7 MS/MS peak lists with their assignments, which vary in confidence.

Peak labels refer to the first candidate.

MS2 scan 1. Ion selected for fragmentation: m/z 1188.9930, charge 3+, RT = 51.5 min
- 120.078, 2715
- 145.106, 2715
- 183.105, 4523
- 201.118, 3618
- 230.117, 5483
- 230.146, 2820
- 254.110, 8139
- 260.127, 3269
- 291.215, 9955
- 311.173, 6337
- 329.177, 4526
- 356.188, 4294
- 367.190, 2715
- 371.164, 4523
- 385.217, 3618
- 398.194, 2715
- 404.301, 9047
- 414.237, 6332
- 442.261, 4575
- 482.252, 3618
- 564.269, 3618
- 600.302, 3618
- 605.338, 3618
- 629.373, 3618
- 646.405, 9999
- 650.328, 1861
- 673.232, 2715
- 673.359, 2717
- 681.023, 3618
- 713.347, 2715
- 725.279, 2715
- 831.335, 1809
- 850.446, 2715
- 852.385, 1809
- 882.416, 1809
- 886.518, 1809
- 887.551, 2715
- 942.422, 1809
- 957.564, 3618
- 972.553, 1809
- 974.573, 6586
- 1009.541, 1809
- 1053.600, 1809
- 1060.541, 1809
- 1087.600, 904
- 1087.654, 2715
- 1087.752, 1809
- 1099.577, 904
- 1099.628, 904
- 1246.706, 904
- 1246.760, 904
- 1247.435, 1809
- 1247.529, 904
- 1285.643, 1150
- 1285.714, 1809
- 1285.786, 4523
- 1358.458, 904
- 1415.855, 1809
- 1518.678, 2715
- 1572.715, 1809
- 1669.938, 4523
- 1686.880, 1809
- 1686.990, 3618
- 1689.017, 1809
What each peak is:
291.215	y_1 +K(+144.10)
404.301	y_2 +L
646.405	y_4 +NQ
887.551	y_6 +QL
974.573	y_7 +S
1087.654	y_8 +L
1415.855	y_11 +ISQ
329.177	b_3 +VTQ
442.261	b_4 +L
605.338	b_5 +Y
629.373	y_4-NH3
957.564	y_7-NH3
1285.714	y_10-NH3
1669.938	y_14-NH3
311.173	b_3-H2O
972.553	b_9-NH3
1099.628	b_11-H2O
260.127	internal TGT
600.302	internal PSSISQ
120.078	immonium F
Leading candidate: VTQLYALSLAGNQFTGTIPSSISQLSQLNQLK(+144.10) (probable, 90%)

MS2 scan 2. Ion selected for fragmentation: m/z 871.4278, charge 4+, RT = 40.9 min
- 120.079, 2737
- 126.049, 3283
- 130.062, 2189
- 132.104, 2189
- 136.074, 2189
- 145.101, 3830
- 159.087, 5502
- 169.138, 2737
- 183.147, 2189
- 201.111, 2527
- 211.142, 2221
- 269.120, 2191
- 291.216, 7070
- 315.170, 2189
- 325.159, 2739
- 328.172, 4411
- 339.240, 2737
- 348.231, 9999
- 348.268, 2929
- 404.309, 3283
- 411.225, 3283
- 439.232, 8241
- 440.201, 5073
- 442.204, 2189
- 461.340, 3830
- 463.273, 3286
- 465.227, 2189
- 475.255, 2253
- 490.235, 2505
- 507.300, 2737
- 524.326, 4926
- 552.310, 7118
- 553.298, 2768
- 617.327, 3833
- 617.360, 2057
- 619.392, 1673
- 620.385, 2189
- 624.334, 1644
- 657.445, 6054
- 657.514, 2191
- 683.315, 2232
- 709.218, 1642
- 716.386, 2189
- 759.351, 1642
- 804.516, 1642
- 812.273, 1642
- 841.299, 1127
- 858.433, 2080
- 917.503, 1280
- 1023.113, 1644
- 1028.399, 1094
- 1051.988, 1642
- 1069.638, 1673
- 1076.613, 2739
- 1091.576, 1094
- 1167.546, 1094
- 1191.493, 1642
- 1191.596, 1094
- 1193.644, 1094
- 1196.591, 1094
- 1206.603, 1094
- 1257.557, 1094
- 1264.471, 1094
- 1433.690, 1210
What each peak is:
291.216	y_1 +K(+144.10)
348.231	y_2 +G
617.327	y_5 +GPD
1167.546	y_20(2+)
759.351	b_7
858.433	b_8 +V
1206.603	b_12
1433.690	b_26(2+)
120.079	immonium F
136.074	immonium Y
Leading candidate: YPGNPVMVPPPGIQDDDFRDPTTAWVGPDGK(+144.10) (uncertain, 60%)

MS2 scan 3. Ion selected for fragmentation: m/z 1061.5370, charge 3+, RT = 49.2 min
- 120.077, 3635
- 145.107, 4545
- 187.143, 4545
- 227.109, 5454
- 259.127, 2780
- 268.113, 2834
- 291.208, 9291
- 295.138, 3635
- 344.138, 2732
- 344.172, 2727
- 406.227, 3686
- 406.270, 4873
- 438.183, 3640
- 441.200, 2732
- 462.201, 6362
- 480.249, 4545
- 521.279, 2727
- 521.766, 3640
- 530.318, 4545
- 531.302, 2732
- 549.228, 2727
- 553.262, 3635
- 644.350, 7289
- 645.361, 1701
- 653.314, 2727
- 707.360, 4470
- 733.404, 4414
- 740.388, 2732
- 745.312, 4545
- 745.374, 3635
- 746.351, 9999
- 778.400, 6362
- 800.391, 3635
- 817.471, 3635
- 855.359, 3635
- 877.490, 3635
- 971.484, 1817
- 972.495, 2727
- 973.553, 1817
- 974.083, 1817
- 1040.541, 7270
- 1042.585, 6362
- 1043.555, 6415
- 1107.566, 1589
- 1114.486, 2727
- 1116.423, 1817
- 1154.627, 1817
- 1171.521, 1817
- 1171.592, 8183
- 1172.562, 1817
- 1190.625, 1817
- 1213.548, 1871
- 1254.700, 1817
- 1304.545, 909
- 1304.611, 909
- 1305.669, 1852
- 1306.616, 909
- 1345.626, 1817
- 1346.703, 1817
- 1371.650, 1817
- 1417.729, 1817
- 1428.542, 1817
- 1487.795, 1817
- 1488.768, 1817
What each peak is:
521.279	y_3 +DDK(+144.10)
707.360	y_5 +SV
778.400	y_6 +A
877.490	y_7 +V
1040.541	y_8 +Y
745.374	b_6
Leading candidate: (+144.10)-NSN(+0.98)GINPTSTVNILASDADLYVASVDDK(+144.10) (outside chance, 30%); else (+144.10)-NSNGIN(+0.98)PTSTVNILASDADLYVASVDDK(+144.10) (outside chance, 20%); else (+144.10)-N(+0.98)SNGINPTSTVNILASDADLYVASVDDK(+144.10) (outside chance, 10%)

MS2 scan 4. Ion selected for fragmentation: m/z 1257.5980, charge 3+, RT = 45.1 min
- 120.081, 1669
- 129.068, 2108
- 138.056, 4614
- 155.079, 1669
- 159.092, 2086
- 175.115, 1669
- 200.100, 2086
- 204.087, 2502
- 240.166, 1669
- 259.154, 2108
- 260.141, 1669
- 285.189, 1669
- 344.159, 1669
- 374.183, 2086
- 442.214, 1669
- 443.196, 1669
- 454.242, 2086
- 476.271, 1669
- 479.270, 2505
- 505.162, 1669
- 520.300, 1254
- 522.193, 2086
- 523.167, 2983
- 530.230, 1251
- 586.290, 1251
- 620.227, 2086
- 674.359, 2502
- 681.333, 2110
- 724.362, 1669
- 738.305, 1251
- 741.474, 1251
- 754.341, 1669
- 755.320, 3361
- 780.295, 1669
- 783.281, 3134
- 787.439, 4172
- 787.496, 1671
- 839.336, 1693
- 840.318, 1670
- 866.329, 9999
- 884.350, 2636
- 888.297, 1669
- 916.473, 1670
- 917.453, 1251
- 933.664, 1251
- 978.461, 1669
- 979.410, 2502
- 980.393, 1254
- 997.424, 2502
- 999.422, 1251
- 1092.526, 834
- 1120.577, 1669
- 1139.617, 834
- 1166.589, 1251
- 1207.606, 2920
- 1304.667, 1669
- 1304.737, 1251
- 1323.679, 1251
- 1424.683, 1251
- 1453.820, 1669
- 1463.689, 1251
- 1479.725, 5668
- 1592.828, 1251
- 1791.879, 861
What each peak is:
674.359	y_6
787.439	y_7 +L
916.473	y_8 +E
1120.577	y_10 +GF
1207.606	y_11 +S
1479.725	y_14 +GTN
1592.828	y_15 +L
1791.879	y_17 +AQ
259.154	b_1 +(+144.10)-N
374.183	b_2 +N(+0.98)
523.167	b_3 +C(+45.99)
620.227	b_4 +P
783.281	b_5 +Y
884.350	b_6 +T
997.424	b_7 +I
586.290	y_5-NH3
505.162	b_3-H2O
866.329	b_6-H2O
979.410	b_7-H2O
980.393	b_7-NH3
344.159	internal TGAN
454.242	internal IWPG
120.081	immonium F
159.092	immonium W
Leading candidate: (+144.10)-NN(+0.98)C(+45.99)PYTIWPGIQTGANGAQLGTNSGFELAQQATR picked at isotope +1 (favoured, 65%); else (+144.10)-N(+0.98)NC(+45.99)PYTIWPGIQTGANGAQLGTNSGFELAQQATR picked at isotope +1 (outside chance, 25%)

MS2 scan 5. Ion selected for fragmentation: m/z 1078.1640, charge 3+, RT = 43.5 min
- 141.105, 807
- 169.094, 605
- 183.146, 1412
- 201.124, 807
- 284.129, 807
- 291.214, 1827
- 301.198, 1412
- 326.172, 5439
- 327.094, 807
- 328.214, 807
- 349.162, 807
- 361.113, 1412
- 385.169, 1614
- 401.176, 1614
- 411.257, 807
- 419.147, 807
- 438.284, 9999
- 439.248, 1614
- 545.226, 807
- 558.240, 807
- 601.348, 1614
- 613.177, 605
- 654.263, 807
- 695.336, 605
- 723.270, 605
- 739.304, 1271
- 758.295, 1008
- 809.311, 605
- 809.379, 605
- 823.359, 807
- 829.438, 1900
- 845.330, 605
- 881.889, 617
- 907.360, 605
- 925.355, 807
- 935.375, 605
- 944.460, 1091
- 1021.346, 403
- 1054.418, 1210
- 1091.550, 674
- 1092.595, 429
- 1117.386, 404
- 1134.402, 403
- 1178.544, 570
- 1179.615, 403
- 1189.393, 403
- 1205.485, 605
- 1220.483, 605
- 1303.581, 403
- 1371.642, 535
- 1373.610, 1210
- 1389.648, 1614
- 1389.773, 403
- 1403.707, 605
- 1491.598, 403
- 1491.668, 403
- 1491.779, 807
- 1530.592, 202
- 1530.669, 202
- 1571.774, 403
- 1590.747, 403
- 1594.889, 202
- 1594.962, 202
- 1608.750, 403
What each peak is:
291.214	y_1 +K(+144.10)
438.284	y_2 +F
601.348	y_3 +Y
829.438	y_5 +NN
944.460	y_6 +D
1091.550	y_7 +F
1178.544	y_8 +S
1389.648	y_10 +PN
695.336	y_10(2+)
1021.346	b_10
1134.402	b_11 +L
1530.592	b_15
1371.642	y_10-H2O
1571.774	y_12-H2O
1117.386	b_11-NH3
326.172	internal PLD
385.169	internal PATD
Leading candidate: NC(+45.99)PATDGDSNLAPLDLVTPNSFDNNYFK(+144.10) (probable, 90%)

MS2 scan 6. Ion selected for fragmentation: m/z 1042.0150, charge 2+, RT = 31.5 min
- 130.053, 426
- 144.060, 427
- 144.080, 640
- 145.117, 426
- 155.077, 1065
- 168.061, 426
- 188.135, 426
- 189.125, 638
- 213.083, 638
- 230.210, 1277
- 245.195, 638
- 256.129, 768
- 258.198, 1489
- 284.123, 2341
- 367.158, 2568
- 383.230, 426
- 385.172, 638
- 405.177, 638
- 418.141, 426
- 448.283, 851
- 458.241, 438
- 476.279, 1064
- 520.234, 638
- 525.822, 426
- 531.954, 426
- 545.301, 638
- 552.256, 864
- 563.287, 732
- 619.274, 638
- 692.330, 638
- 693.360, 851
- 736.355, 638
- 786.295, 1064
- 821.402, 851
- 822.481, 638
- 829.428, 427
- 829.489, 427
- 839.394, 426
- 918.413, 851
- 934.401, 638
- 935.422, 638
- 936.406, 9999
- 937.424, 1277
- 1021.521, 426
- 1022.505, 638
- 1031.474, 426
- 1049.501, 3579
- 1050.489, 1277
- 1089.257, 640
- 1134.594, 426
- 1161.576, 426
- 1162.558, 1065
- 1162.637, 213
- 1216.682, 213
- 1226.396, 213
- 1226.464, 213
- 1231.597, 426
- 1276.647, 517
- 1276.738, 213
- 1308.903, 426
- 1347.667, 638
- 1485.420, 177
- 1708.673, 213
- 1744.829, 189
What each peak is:
189.125	y_2 +AV
736.355	y_7
258.198	b_1 +(+144.10)-I
563.287	b_4 +SMS
692.330	b_5 +E
821.402	b_6 +E
936.406	b_7 +D
1049.501	b_8 +L
1162.558	b_9 +L
1276.647	b_10 +N
1347.667	b_11 +A
545.301	b_4-H2O
918.413	b_7-H2O
1031.474	b_8-H2O
1134.594	a_9
385.172	internal PGET
619.274	internal PGETYA
Leading candidate: (+144.10)-ISMSEEDLLNAPGETYAV (favoured, 70%)

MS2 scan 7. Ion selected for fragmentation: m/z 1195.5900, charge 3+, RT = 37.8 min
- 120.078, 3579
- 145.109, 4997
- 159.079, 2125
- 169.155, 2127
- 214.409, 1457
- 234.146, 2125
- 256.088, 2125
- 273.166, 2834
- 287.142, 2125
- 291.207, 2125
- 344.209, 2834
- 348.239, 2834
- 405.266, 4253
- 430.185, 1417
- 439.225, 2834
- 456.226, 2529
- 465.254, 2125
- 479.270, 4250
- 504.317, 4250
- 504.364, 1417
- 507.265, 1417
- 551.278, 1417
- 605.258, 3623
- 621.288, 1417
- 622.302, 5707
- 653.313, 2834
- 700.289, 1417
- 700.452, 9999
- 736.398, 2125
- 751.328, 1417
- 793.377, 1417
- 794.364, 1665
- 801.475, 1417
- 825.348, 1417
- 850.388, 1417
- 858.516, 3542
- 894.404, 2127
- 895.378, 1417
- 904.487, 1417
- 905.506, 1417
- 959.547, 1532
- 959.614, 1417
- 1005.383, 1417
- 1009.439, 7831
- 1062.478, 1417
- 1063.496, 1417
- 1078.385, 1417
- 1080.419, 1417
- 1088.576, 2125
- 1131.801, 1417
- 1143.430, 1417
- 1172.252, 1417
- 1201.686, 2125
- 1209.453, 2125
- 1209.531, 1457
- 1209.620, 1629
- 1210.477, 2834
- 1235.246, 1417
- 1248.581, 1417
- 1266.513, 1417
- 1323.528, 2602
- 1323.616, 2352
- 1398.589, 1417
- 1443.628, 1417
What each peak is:
348.239	y_2 +GK(+144.10)
504.317	y_4 +VG
700.452	y_6 +PV
858.516	y_8 +GT
959.547	y_9 +T
1201.686	y_11 +LE
273.166	b_1 +(+144.10)-Q
344.209	b_2 +A
507.265	b_3 +Y
622.302	b_4 +N(+0.98)
894.404	b_7 +GNT
1009.439	b_8 +D
1209.531	b_10 +AE
1266.513	b_11 +G
605.258	b_4-NH3
1062.478	b_9-H2O
479.270	a_3
120.078	immonium F
145.109	tag ion
Leading candidate: (+144.10)-QAYN(+0.98)GNTDAEGGFESGAVATANILETGTPVVGGK(+144.10) (probable, 90%)

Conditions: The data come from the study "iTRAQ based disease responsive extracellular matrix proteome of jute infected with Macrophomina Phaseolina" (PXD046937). Organism of origin: Corchorus olitorius. ECM proteins extracted with CaCl2 buffer from seedlings, acetone washed, trypsin digested, iTRAQ 4-plex labelled, pooled, SCX fractionated into 8 fractions, nanoLC-MS/MS on TripleTOF 6600 in IDA mode. Protein digestion was performed with trypsin. The mass spectrometer used for acquisition was TripleTOF 6600.